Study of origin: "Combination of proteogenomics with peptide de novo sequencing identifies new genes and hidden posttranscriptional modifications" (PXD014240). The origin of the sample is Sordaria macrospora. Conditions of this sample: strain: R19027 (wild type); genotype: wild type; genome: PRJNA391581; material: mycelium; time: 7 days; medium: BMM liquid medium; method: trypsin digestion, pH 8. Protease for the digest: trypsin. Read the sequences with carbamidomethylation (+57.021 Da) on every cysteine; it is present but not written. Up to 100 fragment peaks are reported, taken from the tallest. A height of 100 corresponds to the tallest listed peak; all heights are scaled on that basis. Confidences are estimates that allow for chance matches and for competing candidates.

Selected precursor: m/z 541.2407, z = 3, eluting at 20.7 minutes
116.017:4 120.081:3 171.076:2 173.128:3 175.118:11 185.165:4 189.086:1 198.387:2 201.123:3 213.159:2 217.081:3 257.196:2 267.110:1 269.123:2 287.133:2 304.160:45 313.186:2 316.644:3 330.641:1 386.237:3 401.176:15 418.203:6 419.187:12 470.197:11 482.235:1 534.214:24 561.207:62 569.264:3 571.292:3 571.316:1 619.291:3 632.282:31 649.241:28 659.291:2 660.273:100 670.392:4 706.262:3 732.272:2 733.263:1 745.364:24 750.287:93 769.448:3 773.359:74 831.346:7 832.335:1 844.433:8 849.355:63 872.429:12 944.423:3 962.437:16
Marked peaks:
173.128	internal VT-CO
175.118	y1
185.165	internal VL-CO
189.086	internal TD-CO
201.123	internal VT
213.159	internal VL
217.081	internal TD
269.123	b2-NH3
287.133	y2-NH3
304.160	y2
330.641	b5++
401.176	b3
419.187	y3
534.214	y4
561.207	b4
632.282	a5
649.241	y5
660.273	b5
732.272	y6-H2O
733.263	y6-NH3
745.364	a6
750.287	y6
773.359	b6
831.346	y7-H2O
832.335	y7-NH3
844.433	a7
849.355	y7
872.429	b7
944.423	y8-H2O
962.437	y8
Potential peptides:
- REDCVLVTDDDER - 0.99
Modifications: only the fixed ones | Chemical formula: C63H104N20O28S | Intensity explained: 91% | Bond coverage: 10 of 12 | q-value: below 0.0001 | Source protein: Ribosomal protein subunit S4 (SMACR_06066, A0A8S8ZKZ9) | Observed mass: 1620.700 Da | Order not shown by the fragments: R1-D3